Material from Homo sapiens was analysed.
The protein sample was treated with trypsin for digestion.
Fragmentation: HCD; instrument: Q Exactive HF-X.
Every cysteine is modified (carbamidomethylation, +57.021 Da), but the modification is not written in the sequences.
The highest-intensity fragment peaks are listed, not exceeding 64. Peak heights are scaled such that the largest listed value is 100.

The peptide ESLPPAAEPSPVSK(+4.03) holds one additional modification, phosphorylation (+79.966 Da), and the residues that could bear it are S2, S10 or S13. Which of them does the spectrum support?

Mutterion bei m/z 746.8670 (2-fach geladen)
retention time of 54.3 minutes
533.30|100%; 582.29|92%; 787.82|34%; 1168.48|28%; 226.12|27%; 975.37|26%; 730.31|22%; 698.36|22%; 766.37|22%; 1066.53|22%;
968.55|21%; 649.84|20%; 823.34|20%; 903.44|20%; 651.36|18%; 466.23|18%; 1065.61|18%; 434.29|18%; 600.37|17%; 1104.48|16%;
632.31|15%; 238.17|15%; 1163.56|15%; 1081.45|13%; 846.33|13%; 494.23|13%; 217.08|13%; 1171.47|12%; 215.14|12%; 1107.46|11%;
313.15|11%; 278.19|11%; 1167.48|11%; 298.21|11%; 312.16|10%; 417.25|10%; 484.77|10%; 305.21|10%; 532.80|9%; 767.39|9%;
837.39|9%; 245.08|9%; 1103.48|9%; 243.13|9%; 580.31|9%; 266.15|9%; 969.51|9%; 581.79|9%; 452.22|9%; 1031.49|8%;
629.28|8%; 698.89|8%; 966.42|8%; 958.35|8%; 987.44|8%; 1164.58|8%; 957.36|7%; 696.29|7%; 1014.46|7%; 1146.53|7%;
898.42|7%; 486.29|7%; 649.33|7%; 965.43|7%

Compatible with y2 at 238.17 and y4 at 434.29: S10. Not compatible: S13. A fit to y11 2+ at 582.29, y10 at 1066.53 and y11 at 1163.56 is obtained with S10 and not with S2. Site: S10. Peptide: ESLPPAAEPS(+79.97)PVSK(+4.03).

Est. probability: 0.99
Identified fragments: 533.30 is y11-H3PO4 2+; 582.29 is y11 2+; 1066.53 is y10; 968.55 is y10-H3PO4; 466.23 is internal PPAAE; 1065.61 is y11-H3PO4; 434.29 is y4; 600.37 is y6-H3PO4; 238.17 is y2; 1163.56 is y11; 217.08 is b2; 312.16 is b3-H2O; 484.77 is y10-H3PO4 2+; 266.15 is internal PPA; 1146.53 is y11-NH3; 898.42 is y8